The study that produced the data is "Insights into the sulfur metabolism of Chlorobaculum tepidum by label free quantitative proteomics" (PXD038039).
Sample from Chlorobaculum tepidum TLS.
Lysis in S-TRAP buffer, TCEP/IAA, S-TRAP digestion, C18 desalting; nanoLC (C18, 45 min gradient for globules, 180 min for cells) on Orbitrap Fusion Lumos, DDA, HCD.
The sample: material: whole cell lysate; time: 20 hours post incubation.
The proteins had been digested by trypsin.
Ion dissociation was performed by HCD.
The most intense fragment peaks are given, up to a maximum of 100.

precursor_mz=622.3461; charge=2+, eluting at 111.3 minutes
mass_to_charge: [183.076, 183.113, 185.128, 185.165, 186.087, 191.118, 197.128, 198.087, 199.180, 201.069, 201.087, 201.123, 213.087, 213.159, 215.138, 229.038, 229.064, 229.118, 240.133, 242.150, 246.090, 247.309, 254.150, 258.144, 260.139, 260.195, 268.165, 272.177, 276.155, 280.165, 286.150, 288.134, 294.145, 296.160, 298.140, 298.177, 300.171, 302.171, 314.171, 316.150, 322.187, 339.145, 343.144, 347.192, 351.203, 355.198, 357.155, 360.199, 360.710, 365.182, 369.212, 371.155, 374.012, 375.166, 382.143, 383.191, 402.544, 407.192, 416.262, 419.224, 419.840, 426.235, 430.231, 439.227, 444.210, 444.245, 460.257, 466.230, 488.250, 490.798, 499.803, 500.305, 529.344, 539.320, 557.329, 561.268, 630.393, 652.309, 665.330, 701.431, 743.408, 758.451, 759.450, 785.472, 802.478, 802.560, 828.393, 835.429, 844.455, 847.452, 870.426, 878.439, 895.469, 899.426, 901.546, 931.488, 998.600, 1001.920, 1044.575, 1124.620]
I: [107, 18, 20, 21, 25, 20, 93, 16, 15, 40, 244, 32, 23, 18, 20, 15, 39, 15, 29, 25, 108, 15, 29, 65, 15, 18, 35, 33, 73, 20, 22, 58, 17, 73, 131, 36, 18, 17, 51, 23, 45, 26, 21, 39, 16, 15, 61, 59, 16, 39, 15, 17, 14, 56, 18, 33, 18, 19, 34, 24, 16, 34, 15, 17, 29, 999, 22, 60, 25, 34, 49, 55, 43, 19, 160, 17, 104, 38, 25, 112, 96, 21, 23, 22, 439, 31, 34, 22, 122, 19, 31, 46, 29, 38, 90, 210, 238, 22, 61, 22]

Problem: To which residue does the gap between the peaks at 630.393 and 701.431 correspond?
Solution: The peaks are 71.038 apart, matching alanine (A) with residue mass 71.037.

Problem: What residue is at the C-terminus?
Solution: R, that is, arginine.

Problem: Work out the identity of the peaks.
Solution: y3 at 416.262 | y4 at 529.344 | y5 at 630.393 | y6 at 701.431 | y7 at 802.478 | y8 at 901.546 | y9 at 998.600 | y9 2+ at 499.803 | b2 at 246.090 | b3 at 343.144 | y2-NH3 at 286.150 | y9-H2O 2+ at 490.798 | b2-NH3 at 229.064 | internal-PVT-H2O at 280.165 | internal-PVT at 298.177 | internal-PVTA at 369.212 | y9 2+ 13C at 500.305

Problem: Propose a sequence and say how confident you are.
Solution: MNPVTATILQR
ID confidence: very high, 99%
Probably mixed in: EALSTWIPAEK, charge 2, m/z 622.83; its peaks: b2 at 201.087 | y2 at 276.155 | b3 at 314.171 | y3 at 347.192 | y4 at 444.245 | y5 at 557.329 | y6 at 743.408 | y7 at 844.455 | y8 at 931.488 | y9 at 1044.575